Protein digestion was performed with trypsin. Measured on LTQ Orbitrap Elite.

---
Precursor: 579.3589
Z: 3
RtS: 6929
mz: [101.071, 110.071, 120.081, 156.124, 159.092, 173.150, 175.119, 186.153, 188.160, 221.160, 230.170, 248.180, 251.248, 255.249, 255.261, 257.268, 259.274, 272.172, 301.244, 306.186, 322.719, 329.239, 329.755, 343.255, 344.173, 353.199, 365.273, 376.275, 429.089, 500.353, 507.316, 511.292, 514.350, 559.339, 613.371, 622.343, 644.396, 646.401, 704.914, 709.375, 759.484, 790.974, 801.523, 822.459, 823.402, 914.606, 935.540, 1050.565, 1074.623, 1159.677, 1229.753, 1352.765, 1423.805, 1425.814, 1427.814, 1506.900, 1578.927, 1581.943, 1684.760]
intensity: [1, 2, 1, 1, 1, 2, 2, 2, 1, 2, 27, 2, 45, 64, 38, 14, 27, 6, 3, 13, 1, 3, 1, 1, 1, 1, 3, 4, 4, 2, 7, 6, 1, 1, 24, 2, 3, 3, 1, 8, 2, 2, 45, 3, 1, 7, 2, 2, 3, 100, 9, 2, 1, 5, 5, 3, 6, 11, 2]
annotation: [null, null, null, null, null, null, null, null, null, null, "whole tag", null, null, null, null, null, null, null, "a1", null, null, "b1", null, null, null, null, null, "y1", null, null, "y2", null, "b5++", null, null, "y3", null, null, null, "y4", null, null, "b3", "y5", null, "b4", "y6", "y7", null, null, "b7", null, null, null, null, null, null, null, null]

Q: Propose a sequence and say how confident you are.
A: [+229.1629]-VK[+229.1629]DIISDMK[+229.1629]
Assignment confidence: 99%

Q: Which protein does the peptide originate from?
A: Cofilin-2-like (A0A3Q2D7M3), residues 11 to 19.

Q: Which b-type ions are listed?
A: b1, b3, b4, b5 and b7.

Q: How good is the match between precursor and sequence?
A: The calculated m/z equals 579.3580; accordingly, the error equals +1.5 ppm.

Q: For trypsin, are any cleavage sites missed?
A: n = 1; after K2.